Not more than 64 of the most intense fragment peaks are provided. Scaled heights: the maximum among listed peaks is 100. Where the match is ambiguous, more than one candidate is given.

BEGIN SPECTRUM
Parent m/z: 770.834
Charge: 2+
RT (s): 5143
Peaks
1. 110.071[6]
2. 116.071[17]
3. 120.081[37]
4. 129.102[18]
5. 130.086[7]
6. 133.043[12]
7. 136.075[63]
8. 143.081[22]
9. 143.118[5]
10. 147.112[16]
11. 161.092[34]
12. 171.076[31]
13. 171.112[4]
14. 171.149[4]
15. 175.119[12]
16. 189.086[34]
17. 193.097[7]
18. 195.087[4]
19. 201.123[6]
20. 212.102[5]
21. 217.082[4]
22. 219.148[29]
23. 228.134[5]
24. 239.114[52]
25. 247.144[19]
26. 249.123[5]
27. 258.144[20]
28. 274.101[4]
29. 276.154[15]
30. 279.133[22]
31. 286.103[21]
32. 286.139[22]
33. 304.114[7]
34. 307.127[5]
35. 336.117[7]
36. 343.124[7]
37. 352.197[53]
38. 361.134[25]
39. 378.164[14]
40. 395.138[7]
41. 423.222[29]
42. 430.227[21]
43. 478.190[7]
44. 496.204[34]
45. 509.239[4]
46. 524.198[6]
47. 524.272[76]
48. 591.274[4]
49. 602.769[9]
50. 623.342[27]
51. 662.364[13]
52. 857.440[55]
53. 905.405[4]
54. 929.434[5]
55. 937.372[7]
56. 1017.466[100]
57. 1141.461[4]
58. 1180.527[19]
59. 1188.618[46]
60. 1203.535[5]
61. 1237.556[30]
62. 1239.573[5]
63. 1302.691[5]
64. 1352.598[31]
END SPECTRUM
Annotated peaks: {"147.112": "y1 +K", "276.154": "y2 +E", "423.222": "y3 +F", "524.272": "y4 +T", "623.342": "y5 +V", "857.440": "y7 +SF", "1017.466": "y8 +C(cam)", "509.239": "y8²⁺", "1180.527": "y9 +Y", "1237.556": "y10 +G", "1352.598": "y11 +D", "189.086": "b2 +ST", "304.114": "b3 +D", "361.134": "b4 +G", "524.198": "b5 +Y", "129.102": "y1-H2O", "130.086": "y1-NH3", "258.144": "y2-H2O", "171.076": "b2-H2O", "286.103": "b3-H2O", "343.124": "b4-H2O", "161.092": "a2", "496.204": "a5", "201.123": "VT internal", "217.082": "TD internal", "219.148": "FV-CO internal", "247.144": "FV internal", "249.123": "TF internal", "274.101": "TDG internal", "336.117": "DGY internal", "378.164": "TFE internal", "395.138": "C(cam)SF internal", "120.081": "immonium F", "133.043": "immonium C(cam)", "136.075": "immonium Y"}
Best candidate: STDGYC(cam)SFVTFEK
Probability correct: 99%
PTMs: carbamidomethylation on C6
Molecular formula: C68H97N15O24S
Cleavages seen: 10 of 12
Protein match: Chromatin assembly factor 1 subunit B (CHAF1B, Q13112)
Organism: Homo sapiens
Observed mass: 1539.653 Da

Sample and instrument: Organism: Homo sapiens. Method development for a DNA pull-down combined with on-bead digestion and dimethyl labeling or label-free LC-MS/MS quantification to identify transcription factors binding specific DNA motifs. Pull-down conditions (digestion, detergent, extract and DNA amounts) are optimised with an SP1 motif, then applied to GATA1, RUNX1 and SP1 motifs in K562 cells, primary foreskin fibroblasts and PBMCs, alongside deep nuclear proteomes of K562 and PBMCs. Conditions of this sample: strain: K562; treatment: none (nuclear proteome); extract: nuclear extract, FASP digest; method: label-free, SAX fractionation; fraction: SAX pH 4. Peptides were fragmented with HCD.